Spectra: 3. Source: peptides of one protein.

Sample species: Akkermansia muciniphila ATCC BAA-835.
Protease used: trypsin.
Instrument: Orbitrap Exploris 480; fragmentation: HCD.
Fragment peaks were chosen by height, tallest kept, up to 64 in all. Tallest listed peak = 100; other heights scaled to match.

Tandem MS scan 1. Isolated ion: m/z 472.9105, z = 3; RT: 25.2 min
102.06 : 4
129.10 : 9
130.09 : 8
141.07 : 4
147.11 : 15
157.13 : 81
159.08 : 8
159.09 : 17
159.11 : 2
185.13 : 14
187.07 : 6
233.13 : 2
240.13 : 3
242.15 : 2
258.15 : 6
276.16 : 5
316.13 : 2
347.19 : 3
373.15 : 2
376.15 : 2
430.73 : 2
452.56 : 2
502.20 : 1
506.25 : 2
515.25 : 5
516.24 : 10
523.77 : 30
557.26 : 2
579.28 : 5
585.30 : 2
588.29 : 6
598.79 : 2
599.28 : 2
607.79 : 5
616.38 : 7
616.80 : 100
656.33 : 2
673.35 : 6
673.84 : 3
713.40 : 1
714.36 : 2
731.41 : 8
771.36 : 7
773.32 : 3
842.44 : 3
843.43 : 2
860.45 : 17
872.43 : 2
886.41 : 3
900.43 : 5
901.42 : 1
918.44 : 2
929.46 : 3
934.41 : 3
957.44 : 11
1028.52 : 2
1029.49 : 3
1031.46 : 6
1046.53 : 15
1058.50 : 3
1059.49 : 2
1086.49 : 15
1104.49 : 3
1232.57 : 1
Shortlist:
* AIGEWEDRLAEK - 99%
Assignments: E immonium at 102.06, y1-H2O at 129.10, y1-NH3 at 130.09, y1 at 147.11, a2 at 157.13, GE-CO internal at 159.08, W immonium at 159.09, b2 at 185.13, GE internal at 187.07, b3 at 242.15, y2-H2O at 258.15, y2 at 276.16, EW internal at 316.13, y3 at 347.19, GEW internal at 373.15, y7 2+ at 430.73, GEWE internal at 502.20, y8-NH3 2+ at 515.25, y8 2+ at 523.77, y9-H2O 2+ at 579.28, y9 2+ at 588.29, y10-H2O 2+ at 607.79, y5 at 616.38, y10 2+ at 616.80, y11 2+ at 673.35, y6-H2O at 713.40, y6 at 731.41, y7-H2O at 842.44, y7-NH3 at 843.43, y7 at 860.45, b8 at 957.44, y8-H2O at 1028.52, y8-NH3 at 1029.49, y8 at 1046.53

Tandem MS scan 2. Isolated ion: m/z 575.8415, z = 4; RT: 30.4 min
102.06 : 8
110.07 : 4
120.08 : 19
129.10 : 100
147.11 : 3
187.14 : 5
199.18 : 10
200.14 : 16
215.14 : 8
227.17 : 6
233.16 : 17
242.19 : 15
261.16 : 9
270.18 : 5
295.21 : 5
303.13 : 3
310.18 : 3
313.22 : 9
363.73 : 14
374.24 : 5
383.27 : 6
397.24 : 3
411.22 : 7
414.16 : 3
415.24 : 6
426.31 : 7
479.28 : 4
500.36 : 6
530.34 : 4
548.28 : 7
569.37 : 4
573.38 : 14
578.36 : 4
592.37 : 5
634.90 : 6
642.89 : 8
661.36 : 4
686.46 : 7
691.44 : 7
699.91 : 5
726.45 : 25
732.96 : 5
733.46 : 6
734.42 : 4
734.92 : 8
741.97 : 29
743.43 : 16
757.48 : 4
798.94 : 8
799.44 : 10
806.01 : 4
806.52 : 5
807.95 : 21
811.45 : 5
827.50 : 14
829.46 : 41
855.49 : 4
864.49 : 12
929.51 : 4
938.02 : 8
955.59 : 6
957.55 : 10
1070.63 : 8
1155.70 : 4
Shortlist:
* AKILFLESNTLLKPAIHTYK - 99%
Assignments: E immonium at 102.06, H immonium at 110.07, F immonium at 120.08, y1-H2O at 129.10, y1 at 147.11, TL-CO internal at 187.14, IL-CO internal at 199.18, b2 at 200.14, TL internal at 215.14, IL internal at 227.17, LF-CO internal at 233.16, LF internal at 261.16, b3-H2O at 295.21, SNT internal at 303.13, y2 at 310.18, b3 at 313.22, ILF internal at 374.24, y3 at 411.22, y7 2+ at 415.24, b4 at 426.31, y8 2+ at 479.28, y4 at 548.28, b5 at 573.38, y10 2+ at 592.37, y11 2+ at 642.89, y5 at 661.36, b6 at 686.46, y12 2+ at 699.91, y13-H2O 2+ at 734.42, y13-NH3 2+ at 734.92, y13 2+ at 743.43, y14-H2O 2+ at 798.94, y14-NH3 2+ at 799.44, y14 2+ at 807.95, y7-H2O at 811.45, y7 at 829.46, y15-H2O 2+ at 855.49, y15 2+ at 864.49, y16-NH3 2+ at 929.51, y16 2+ at 938.02, y8 at 957.55, y9 at 1070.63
Probably mixed in: LKTLLSLKTPEVIIR/3 at m/z 575.37, with b2 at 242.19, y4 at 500.36, y6 at 726.45, y7 at 827.50, y8 at 955.59

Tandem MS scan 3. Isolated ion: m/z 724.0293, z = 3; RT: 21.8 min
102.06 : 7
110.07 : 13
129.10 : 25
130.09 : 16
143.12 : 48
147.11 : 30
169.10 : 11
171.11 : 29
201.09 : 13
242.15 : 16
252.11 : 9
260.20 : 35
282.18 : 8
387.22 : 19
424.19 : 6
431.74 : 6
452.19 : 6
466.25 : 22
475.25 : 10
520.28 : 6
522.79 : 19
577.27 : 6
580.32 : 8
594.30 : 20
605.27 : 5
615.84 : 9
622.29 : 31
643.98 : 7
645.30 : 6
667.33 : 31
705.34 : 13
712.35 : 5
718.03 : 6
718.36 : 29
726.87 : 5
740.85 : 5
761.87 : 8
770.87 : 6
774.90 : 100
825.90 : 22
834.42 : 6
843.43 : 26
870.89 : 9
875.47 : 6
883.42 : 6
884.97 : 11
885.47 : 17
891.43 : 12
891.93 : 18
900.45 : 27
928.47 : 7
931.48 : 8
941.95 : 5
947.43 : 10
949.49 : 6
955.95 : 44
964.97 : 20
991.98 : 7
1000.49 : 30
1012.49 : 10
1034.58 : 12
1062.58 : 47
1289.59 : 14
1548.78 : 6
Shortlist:
* GLAENHPAYERGNIQMELK - 99%
Assignments: E immonium at 102.06, H immonium at 110.07, y1-H2O at 129.10, y1-NH3 at 130.09, a2 at 143.12, y1 at 147.11, PA internal at 169.10, b2 at 171.11, AE internal at 201.09, b3 at 242.15, NH internal at 252.11, y2 at 260.20, AENH internal at 452.19, y4 at 520.28, a6 at 594.30, b6-NH3 at 605.27, b6 at 622.29, y17 3+ at 667.33, precursor-H2O 3+ at 718.03, precursor-NH3 3+ at 718.36, b14 2+ at 761.87, y13 2+ at 774.90, b15 2+ at 825.90, y14-H2O 2+ at 834.42, y14 2+ at 843.43, y7 at 875.47, b16 2+ at 891.43, y15-NH3 2+ at 891.93, y15 2+ at 900.45, b17-NH3 2+ at 947.43, b17 2+ at 955.95, y16 2+ at 964.97, y17-NH3 2+ at 991.98, y17 2+ at 1000.49, b18 2+ at 1012.49, y13 at 1548.78

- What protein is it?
  Transcriptional regulator, MarR family with acetyltransferase activity (Amuc_0834, B2UQD2).

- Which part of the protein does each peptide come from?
  AIGEWEDRLAEK (136-147), AKILFLESNTLLKPAIHTYK (272-291), GLAENHPAYERGNIQMELK (297-315).

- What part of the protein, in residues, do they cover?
  51 out of 318 residues (16%).